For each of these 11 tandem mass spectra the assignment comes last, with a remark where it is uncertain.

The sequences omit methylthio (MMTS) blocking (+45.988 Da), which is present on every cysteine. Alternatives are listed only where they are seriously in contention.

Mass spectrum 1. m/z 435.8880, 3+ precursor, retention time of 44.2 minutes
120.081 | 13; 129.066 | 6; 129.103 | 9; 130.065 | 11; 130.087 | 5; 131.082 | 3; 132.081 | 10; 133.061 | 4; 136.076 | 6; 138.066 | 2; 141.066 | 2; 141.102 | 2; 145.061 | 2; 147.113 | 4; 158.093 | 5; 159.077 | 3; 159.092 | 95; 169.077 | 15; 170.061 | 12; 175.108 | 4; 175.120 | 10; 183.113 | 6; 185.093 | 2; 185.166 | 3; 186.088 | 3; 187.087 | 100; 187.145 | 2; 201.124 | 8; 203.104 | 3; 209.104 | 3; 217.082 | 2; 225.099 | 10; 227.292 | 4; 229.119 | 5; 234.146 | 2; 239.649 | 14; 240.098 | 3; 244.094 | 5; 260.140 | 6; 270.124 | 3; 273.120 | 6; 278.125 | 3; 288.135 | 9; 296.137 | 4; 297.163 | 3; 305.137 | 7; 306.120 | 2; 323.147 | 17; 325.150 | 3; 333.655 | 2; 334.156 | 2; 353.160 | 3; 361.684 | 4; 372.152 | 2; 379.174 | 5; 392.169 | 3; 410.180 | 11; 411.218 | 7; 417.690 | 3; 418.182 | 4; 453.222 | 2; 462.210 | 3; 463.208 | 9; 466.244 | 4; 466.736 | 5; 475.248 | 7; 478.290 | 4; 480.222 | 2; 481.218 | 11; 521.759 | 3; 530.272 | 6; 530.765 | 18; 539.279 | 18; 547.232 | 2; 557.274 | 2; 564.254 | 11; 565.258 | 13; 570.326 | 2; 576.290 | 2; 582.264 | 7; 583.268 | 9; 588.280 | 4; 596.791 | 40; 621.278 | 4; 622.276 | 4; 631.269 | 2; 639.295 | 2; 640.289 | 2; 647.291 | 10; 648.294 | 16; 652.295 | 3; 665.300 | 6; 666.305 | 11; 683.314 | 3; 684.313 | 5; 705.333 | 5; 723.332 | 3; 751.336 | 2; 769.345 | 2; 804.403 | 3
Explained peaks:
- 175.120: y1 +R
- 478.290: y3 +FR
- 239.649: y3^2
- 297.163: y4^2 +D
- 361.684: y5^2 +E
- 411.218: y6^2 +V
- 372.152: b3 +QNE
- 158.093: y1-17
- 576.290: y4-17
- 705.333: y5-17
- 804.403: y6-17
- 225.099: b2-18
- 557.274: b9-18^2
- 120.081: F immonium
Sequence: QNEIVEDFRR
Confidence in the match: moderate, 75%
Other candidates: something unlisted (very weak, 25%)

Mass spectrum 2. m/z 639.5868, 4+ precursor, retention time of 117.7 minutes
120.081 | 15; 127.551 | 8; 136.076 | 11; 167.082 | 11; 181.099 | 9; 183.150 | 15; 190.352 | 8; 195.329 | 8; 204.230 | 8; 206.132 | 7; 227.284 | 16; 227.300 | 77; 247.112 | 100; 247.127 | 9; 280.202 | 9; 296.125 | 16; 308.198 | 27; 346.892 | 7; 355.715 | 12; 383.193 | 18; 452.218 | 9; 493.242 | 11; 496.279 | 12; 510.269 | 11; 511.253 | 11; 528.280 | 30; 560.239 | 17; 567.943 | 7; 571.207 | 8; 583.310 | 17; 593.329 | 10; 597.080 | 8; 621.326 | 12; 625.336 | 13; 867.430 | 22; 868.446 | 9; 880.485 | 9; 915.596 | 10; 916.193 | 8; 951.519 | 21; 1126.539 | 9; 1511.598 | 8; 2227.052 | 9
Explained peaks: -
Sequence: no peptide assigned

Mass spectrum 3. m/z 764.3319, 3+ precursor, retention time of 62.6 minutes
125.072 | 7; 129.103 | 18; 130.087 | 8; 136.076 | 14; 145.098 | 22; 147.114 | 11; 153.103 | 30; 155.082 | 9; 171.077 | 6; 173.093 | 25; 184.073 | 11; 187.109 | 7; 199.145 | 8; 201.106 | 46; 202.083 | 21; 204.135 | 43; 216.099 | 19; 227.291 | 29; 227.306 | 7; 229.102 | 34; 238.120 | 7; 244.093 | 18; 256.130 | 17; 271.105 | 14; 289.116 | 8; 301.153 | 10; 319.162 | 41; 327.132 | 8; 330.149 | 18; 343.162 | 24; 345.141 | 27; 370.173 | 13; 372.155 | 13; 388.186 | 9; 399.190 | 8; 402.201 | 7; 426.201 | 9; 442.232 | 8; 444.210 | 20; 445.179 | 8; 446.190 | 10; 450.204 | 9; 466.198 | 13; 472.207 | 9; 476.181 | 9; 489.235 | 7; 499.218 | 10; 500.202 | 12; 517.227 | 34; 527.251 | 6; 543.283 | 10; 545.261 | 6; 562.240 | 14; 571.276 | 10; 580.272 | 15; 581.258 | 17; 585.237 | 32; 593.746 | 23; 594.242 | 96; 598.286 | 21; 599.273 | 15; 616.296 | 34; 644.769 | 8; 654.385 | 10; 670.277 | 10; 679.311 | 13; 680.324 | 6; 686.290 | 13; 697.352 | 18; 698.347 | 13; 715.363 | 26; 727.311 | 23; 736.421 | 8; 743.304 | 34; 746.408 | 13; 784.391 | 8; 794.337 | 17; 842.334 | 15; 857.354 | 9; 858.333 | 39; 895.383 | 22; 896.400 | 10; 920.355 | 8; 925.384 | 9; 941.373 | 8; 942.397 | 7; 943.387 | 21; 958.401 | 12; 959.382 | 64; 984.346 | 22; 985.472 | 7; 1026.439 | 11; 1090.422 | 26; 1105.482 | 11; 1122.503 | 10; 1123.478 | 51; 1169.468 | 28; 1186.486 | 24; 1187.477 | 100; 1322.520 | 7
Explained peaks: -
Sequence: not identified

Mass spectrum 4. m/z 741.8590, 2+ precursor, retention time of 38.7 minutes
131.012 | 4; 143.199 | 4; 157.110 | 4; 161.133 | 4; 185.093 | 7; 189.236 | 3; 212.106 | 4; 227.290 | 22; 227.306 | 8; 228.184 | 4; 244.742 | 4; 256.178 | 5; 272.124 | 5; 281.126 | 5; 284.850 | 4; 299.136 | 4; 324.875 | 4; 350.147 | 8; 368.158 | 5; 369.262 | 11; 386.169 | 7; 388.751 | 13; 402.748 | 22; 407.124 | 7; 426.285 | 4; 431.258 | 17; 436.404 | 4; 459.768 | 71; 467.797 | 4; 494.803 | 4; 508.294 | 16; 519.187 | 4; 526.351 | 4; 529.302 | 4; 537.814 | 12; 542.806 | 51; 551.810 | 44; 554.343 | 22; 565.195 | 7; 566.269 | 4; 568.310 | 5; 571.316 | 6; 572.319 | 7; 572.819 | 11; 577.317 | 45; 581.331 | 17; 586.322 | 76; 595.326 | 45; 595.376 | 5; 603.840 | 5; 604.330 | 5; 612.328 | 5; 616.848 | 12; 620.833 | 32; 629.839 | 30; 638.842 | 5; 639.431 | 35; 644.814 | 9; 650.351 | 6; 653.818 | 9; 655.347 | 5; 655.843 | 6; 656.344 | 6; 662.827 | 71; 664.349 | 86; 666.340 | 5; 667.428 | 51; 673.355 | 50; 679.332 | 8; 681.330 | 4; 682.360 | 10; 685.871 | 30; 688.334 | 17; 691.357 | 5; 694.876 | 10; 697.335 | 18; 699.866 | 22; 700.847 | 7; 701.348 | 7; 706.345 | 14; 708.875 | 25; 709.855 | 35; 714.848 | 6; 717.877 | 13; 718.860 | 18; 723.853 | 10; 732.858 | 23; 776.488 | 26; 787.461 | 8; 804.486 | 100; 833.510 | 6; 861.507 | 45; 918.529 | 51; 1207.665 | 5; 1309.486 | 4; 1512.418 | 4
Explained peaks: -
Sequence: unknown

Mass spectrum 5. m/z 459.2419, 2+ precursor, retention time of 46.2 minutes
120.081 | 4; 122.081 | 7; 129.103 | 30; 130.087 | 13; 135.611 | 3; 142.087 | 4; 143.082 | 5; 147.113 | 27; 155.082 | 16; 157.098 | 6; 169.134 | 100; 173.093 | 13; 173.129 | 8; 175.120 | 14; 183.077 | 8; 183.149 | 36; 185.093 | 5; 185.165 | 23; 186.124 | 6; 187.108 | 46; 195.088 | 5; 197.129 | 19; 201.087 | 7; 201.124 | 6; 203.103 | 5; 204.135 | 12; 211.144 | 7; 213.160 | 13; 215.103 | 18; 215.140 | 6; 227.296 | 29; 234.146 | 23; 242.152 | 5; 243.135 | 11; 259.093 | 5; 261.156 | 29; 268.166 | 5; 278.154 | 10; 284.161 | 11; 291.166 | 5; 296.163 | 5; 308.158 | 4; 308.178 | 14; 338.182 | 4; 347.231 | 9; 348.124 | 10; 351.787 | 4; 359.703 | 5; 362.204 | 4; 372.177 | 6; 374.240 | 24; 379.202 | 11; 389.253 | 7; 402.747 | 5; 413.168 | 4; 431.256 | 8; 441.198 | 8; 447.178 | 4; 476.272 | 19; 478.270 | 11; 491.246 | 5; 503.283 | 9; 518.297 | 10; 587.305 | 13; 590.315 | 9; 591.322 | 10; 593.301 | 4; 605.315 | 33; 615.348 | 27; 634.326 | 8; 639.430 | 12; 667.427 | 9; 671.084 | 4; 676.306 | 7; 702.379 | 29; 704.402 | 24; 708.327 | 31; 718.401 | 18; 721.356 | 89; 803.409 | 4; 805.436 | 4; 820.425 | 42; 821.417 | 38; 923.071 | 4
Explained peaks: -
Sequence: no reliable match

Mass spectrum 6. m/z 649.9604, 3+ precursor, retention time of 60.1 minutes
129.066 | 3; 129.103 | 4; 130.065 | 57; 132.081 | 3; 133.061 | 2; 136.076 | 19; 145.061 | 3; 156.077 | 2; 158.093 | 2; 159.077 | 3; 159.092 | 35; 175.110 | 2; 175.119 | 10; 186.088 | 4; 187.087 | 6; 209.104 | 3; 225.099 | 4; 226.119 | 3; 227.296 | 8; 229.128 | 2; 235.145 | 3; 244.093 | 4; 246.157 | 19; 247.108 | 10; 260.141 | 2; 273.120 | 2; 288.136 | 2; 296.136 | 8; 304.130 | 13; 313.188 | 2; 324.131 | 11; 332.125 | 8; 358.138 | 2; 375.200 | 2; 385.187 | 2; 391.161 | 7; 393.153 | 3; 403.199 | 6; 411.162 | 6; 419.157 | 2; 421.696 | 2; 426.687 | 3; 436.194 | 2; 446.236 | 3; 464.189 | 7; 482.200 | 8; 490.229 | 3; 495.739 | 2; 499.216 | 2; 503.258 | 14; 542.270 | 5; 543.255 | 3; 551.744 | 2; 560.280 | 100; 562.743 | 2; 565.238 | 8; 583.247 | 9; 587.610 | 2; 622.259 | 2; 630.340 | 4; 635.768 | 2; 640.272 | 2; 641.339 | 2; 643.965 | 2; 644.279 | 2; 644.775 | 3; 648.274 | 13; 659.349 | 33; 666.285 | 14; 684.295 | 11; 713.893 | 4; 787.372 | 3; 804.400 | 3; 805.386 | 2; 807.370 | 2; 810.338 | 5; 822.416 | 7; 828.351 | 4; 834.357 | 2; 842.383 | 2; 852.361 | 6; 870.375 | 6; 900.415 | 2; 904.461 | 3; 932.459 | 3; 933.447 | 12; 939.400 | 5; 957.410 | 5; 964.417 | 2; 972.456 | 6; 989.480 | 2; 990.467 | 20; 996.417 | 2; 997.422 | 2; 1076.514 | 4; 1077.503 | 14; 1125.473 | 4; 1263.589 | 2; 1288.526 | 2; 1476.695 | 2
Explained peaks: -
Sequence: not identified

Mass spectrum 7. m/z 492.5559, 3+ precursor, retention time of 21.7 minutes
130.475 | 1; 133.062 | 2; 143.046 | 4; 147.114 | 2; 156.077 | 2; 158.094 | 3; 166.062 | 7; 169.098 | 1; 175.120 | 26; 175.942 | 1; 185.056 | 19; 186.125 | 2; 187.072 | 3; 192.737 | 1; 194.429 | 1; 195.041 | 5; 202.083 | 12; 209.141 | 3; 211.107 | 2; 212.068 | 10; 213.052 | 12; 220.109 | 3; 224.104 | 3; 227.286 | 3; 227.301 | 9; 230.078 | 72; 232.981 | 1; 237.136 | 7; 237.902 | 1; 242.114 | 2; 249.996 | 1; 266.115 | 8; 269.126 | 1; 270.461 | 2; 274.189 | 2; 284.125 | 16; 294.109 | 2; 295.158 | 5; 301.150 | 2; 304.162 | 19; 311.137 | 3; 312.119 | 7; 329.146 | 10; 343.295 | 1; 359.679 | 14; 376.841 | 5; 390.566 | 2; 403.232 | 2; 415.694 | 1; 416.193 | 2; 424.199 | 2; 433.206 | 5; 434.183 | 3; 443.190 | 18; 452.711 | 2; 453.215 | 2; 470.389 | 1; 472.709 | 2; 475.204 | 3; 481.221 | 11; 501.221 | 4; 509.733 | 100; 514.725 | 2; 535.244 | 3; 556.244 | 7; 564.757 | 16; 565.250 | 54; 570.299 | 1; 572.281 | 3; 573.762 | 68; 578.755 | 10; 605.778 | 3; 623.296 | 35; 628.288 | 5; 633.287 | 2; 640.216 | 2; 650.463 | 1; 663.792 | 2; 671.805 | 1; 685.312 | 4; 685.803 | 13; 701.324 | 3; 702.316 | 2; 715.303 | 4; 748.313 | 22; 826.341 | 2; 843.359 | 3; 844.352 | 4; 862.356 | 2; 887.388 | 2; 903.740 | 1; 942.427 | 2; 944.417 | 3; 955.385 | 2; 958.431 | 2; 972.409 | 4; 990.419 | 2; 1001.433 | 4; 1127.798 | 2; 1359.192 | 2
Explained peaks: -
Sequence: unknown

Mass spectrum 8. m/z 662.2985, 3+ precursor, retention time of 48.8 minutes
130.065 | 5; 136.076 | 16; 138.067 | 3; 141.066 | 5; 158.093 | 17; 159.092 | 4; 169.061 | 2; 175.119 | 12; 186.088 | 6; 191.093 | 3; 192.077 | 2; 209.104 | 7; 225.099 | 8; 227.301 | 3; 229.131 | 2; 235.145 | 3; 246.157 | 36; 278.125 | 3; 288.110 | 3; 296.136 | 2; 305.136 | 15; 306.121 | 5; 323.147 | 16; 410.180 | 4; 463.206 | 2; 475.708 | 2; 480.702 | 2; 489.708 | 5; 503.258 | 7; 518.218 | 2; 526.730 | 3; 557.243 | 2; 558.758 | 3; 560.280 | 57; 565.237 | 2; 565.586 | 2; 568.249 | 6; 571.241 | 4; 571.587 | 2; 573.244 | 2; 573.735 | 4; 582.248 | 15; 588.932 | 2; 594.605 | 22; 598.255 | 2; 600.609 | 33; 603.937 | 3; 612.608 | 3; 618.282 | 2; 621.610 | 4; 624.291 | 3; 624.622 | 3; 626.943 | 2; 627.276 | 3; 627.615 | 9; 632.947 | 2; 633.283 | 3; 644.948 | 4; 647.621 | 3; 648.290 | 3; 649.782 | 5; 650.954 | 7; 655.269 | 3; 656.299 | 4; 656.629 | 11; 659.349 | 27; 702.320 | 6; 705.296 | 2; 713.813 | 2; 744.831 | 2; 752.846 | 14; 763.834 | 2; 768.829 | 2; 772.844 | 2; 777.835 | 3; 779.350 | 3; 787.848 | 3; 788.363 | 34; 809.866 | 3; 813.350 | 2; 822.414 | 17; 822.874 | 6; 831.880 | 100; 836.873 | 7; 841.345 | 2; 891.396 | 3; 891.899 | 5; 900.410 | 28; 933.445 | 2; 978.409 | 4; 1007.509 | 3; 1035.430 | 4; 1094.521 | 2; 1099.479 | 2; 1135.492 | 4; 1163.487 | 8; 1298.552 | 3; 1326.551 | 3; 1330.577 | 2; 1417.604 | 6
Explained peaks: -
Sequence: none found

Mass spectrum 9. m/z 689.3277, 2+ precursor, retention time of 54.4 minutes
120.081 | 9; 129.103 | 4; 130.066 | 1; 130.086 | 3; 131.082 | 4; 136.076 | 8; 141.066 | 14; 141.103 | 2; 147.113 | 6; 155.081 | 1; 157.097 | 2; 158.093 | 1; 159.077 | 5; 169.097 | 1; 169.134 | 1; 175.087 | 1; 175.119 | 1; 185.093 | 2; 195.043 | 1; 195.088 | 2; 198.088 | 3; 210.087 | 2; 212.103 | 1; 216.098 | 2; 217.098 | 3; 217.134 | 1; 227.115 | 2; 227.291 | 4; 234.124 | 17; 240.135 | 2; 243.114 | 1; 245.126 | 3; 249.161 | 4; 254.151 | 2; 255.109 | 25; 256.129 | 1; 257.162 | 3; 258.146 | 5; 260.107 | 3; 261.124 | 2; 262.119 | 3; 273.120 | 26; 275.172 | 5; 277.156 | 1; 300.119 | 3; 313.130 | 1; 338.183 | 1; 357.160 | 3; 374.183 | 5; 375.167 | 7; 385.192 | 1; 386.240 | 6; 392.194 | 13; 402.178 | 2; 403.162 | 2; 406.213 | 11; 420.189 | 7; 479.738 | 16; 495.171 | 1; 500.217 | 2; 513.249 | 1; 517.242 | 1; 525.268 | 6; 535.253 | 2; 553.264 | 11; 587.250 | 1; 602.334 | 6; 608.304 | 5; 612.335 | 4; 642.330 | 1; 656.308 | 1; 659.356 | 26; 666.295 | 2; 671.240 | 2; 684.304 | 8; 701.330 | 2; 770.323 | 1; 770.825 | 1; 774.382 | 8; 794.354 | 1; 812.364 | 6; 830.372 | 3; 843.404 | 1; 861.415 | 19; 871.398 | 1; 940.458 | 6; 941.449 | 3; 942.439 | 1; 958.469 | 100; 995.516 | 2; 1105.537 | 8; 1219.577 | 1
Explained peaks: -
Sequence: unidentified

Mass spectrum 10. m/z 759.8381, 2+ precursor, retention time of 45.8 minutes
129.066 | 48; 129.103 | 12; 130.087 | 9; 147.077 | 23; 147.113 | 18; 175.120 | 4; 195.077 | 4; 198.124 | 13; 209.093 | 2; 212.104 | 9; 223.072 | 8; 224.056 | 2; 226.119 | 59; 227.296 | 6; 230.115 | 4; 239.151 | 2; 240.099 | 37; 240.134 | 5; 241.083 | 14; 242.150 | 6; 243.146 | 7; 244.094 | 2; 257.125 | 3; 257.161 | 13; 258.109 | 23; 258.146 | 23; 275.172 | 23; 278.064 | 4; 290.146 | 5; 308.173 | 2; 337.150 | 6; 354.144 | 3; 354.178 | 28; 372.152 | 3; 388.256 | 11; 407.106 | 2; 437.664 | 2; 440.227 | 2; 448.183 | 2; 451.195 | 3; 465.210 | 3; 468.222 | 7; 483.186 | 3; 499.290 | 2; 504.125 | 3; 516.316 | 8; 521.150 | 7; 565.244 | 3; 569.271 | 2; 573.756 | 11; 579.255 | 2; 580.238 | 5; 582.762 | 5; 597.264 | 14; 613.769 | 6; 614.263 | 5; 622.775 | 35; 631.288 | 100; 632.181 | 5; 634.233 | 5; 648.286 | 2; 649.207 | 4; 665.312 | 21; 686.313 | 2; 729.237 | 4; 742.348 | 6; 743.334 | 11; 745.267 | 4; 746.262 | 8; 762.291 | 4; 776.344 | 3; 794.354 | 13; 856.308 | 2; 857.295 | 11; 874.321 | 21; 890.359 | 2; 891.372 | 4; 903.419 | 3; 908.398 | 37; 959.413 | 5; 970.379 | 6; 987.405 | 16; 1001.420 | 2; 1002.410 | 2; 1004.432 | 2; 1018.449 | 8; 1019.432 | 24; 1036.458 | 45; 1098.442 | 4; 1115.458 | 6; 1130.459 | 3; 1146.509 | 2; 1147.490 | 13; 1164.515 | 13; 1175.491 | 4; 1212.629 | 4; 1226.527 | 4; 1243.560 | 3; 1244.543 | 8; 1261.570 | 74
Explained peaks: -
Sequence: none found

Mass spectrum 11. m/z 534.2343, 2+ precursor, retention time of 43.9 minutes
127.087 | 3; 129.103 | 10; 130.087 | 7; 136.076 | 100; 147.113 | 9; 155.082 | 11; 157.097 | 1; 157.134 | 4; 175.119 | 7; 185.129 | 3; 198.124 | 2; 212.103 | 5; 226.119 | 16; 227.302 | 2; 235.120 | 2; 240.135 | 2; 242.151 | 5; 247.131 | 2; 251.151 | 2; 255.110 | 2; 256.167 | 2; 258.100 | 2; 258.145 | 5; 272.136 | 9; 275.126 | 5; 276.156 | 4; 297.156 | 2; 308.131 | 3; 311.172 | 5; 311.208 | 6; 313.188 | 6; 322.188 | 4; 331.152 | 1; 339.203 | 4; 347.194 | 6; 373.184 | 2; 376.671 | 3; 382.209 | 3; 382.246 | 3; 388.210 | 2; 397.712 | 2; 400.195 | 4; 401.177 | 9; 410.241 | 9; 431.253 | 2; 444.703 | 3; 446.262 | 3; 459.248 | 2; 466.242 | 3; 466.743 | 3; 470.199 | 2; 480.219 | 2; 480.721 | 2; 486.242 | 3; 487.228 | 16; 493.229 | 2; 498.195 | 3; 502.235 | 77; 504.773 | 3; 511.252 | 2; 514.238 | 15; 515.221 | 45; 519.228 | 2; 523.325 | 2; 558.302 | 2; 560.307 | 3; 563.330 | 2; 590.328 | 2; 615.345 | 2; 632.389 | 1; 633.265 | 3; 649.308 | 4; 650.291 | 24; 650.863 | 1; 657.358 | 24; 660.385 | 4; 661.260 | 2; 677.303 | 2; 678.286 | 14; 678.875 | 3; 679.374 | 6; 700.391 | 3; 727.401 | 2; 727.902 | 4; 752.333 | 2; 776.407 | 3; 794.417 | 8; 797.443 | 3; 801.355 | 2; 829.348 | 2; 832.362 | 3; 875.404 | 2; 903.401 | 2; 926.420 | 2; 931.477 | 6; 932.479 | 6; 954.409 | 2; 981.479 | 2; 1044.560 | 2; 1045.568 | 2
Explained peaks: -
Sequence: no confident match

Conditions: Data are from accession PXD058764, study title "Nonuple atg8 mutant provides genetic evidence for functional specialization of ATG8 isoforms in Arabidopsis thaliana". Organism(s): Arabidopsis thaliana. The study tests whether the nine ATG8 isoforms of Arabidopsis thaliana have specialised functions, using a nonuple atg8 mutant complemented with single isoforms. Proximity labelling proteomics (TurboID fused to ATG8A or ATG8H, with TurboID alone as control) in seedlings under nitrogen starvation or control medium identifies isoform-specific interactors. Experimental condition: strain: Col-0; material: seedlings, 7-day-old; extract: streptavidin pull-down of biotinylated proteins, on-bead trypsin digest. The proteins had been digested by trypsin. Acquisition details: instrument Orbitrap Exploris 480, fragmentation HCD.